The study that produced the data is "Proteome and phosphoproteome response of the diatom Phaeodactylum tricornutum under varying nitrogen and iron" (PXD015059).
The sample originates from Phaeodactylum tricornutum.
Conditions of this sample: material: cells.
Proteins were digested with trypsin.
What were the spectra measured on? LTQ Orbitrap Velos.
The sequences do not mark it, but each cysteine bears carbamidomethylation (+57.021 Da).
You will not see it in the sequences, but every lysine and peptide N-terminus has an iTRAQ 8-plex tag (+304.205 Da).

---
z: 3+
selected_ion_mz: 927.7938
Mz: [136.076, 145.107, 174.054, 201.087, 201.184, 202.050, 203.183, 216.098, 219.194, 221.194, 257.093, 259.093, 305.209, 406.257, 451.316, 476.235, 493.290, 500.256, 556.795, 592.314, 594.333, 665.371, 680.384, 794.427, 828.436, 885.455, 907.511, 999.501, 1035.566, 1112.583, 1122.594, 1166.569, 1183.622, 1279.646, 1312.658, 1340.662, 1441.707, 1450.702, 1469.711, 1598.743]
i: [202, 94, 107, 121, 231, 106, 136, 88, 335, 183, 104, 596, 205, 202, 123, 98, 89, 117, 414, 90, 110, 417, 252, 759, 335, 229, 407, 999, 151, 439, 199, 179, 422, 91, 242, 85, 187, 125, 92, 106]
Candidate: TSTAYGNLAEEW(+31.99)SQINKGGD
Confidence: 90%
Mods: dioxidation on W12; Error: -4.3 ppm; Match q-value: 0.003; Stretches of unproven order: K17-D20
Assignments: imm. Y 136.08 | int AE 201.09 | int SQ 216.10 | int EE 259.09 | cleaved tag 305.21 | b1+ 406.26 | b2+ 493.29 | b3+ 594.33 | b4+ 665.37 | y4+ 680.38 | y5+ 794.43 | b5+ 828.44 | b6+ 885.46 | y6+ 907.51 | b7+ 999.50 | y7+ 1035.57 | b8+ 1112.58 | y8+ 1122.59 | b9+ 1183.62 | b10+ 1312.66 | y9+ 1340.66 | b11+ 1441.71 | y10+ 1469.71 | y11+ 1598.74